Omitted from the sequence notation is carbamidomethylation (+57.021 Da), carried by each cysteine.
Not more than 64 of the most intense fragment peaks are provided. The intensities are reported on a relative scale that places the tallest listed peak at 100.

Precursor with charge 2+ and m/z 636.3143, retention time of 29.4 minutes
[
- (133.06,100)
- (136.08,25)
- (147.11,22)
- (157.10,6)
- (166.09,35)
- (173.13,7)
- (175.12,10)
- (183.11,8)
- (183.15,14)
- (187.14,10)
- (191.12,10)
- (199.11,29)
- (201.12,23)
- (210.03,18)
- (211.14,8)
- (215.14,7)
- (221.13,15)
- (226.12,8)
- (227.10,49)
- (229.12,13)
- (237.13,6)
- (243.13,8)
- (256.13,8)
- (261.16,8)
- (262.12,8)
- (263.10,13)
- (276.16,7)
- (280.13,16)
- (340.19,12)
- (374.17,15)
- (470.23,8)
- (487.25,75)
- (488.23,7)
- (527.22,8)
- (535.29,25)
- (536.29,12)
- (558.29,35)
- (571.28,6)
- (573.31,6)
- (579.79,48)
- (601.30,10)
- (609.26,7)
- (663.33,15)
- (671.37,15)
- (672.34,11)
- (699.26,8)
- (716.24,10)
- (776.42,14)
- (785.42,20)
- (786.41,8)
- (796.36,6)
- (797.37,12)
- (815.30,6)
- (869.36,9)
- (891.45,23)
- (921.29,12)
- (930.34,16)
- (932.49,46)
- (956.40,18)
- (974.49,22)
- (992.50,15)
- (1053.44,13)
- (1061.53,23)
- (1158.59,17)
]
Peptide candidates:
1. KLEEYLDTFN, 0.99
PTMs: none
Formula: C58H86N12O20
Error: +4.6 ppm
Bonds covered: 5 of 9
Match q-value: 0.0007
Measured neutral mass: 1270.614 Da
Residues the ladder does not order: K1-Y5
Ion assignments: 133.06 y1, 136.08 immonium Y, 891.45 b7, 974.49 b8-18, 280.13 y2, 663.33 b5, 992.50 b8, 776.42 b6, 263.10 y2-17, 262.12 y2-18, 488.23 b8-17(2+)
Likely interfering peptide: IPEFNLAPNEK (2+), giving 147.11 y1, 211.14 b2, 276.16 y2, 340.19 b3, 487.25 b4, 558.29 y5, 601.30 b5, 671.37 y6, 785.42 b7, 932.49 y8, 1061.53 y9, 1158.59 y10

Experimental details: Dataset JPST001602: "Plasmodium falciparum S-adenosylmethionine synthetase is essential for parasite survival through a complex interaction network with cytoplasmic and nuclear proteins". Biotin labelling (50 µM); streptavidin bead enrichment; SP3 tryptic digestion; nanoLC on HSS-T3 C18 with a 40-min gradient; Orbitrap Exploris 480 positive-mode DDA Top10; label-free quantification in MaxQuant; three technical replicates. Recorded for this sample: organism: Plasmodium falciparum; strain: NF54; extract: streptavidin pull-down of biotinylated proteins; method: nanoLC-MS/MS Orbitrap Exploris 480 DDA positive mode. Proteins were proteolysed with trypsin. Peptides were fragmented with HCD.